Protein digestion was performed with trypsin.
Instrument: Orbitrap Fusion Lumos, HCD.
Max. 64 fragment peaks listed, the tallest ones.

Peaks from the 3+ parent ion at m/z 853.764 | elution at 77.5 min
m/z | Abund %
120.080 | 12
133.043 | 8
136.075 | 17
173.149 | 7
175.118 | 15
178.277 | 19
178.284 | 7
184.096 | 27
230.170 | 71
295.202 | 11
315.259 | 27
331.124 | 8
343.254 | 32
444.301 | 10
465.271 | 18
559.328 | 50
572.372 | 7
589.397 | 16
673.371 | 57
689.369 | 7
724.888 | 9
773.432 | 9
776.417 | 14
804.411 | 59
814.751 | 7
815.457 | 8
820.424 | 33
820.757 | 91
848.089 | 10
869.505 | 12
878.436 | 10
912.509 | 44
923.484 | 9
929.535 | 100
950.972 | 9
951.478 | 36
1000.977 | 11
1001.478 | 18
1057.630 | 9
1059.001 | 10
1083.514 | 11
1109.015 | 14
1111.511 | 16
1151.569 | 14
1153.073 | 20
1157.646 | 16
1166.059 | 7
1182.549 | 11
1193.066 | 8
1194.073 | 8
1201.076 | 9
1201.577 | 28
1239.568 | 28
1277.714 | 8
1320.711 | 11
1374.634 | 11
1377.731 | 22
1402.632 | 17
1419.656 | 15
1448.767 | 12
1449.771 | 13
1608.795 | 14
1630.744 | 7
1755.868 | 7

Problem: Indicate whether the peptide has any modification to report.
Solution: Yes, record a TMT 6/10/11-plex tag on the N-terminus, carbamidomethylation on C7, succinylation on K11 and a TMT 6/10/11-plex tag on K16.

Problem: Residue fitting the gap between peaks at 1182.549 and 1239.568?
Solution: The difference is 57.019, which corresponds to glycine (G), residue mass 57.021.

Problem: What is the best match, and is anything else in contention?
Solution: (+229.16)-ITDNMFC(+57.02)AGYK(+100.02)PNEGK(+229.16)R
Posterior probability: 90%

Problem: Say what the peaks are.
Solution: 120.080: imm F, 133.043: imm C(cam), 136.075: imm Y, 175.118: y1, 230.170: tag ion, 295.202: y3^2, 315.259: a1, 331.124: TDN internal, 343.254: b1, 444.301: b2, 465.271: y6^2, 559.328: b3, 572.372: y3-17, 589.397: y3, 673.371: b4, 689.369: y9^2, 724.888: y10^2, 776.417: a5, 804.411: b5, 815.457: y5-17, 848.089: precursor-17^3, 878.436: y12^2, 912.509: y6-17, 923.484: a6, 929.535: y6, 951.478: b6, 1000.977: y14^2, 1001.478: y14^2 13C, 1083.514: a7, 1109.015: y16^2, 1111.511: b7, 1157.646: y7, 1182.549: b8, 1239.568: b9, 1320.711: y8, 1374.634: a10, 1377.731: y9, 1402.632: b10, 1448.767: y10, 1449.771: y10 13C, 1608.795: y11, 1630.744: b11, 1755.868: y12

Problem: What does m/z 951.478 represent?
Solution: The ion observed at m/z 951.478 is b6. It represents the first 6 residues (ITDNMF), charge 1+.

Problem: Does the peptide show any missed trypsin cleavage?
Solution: Cleavage was missed after K16, for a total of 1.

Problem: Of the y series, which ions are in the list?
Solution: y1, y3, y6, y7, y8, y9, y10, y11, y12, y14 and y16.